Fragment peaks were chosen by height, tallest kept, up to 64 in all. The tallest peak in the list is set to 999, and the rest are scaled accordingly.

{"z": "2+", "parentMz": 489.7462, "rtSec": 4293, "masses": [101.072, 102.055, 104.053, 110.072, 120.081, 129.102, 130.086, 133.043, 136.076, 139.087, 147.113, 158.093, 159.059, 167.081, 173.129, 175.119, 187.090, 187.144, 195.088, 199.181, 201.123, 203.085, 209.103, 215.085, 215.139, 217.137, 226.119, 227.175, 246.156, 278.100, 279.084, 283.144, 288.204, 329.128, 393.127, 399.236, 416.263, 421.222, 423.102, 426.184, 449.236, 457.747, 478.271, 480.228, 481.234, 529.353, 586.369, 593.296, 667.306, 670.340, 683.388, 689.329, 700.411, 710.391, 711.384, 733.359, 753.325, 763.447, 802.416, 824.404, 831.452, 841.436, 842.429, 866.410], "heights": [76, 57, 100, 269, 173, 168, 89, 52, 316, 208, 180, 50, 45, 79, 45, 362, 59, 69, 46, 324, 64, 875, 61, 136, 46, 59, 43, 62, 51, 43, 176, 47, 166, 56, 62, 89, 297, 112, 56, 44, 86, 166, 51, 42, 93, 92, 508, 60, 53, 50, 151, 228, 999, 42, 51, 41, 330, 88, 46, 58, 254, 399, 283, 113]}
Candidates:
  M(ox)MNGIQLR (95%)
PTMs: oxidation on M1 | Formula: C39H71N13O12S2 | Bond coverage: 7 of 7 | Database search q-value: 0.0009 | Taxon: Gallus gallus | Order not shown by the fragments: none
Fragment ions: 101.072 = Q immonium, 104.053 = M immonium, 158.093 = y1-NH3, 175.119 = y1, 215.085 = b2-CH4SO, 279.084 = b2, 288.204 = y2, 329.128 = b3-CH4SO, 393.127 = b3, 399.236 = y3-NH3, 416.263 = y3, 457.747 = precursor-CH4SO++, 481.234 = precursor-NH3++, 529.353 = y4, 586.369 = y5, 683.388 = y6-NH3, 700.411 = y6, 831.452 = y7

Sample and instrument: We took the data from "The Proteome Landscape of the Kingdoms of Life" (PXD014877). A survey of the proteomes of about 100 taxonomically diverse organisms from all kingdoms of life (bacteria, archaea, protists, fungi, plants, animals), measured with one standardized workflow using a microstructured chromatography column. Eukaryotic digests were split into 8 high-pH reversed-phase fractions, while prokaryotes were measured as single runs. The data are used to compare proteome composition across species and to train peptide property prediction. Protease for the digest: trypsin. Mass spectrometer: Q Exactive. Fragmentation method: HCD.